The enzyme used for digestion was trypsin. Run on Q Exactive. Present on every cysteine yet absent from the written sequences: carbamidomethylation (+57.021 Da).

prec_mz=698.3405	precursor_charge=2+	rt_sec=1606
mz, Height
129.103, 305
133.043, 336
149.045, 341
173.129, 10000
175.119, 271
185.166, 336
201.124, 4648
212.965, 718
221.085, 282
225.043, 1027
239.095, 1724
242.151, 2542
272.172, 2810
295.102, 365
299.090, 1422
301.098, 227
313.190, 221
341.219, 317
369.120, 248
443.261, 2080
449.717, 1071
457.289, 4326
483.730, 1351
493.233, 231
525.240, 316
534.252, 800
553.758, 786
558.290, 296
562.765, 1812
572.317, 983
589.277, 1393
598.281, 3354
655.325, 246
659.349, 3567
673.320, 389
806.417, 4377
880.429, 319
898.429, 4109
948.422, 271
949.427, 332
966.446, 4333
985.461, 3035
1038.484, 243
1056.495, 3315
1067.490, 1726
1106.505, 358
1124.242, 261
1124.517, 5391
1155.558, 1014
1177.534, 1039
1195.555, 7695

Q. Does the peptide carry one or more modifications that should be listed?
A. None to report.

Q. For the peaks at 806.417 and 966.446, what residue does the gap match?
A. Here the gap is 160.029, a match for cysteine (C) with carbamidomethylation with its residue mass of 160.031.

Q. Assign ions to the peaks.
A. 173.129 a2, 1195.555 y11, 201.124 b2, 806.417 y7, 966.446 y8, 457.289 y4, 659.349 y6, 598.281 y11^2+, 272.172 y2, 1067.490 y9, 589.277 y11-H2O^2+, 483.730 y8^2+, 1177.534 y11-H2O, 572.317 y5, 534.252 y9^2+, 1106.505 b11-H2O, 133.043 immonium C(cam), 949.427 y8-NH3, 175.119 y1

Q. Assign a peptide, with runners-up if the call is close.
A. SIAGTCFSDGKPR
Confidence: confident, 99%
Probable co-eluting peptide: GAIVASPQDDGPAAK (2+), giving 242.151 b3, 341.219 b4, 443.261 y5, 558.290 y6, 673.320 y7, 898.429 y9, 985.461 y10, 1056.495 y11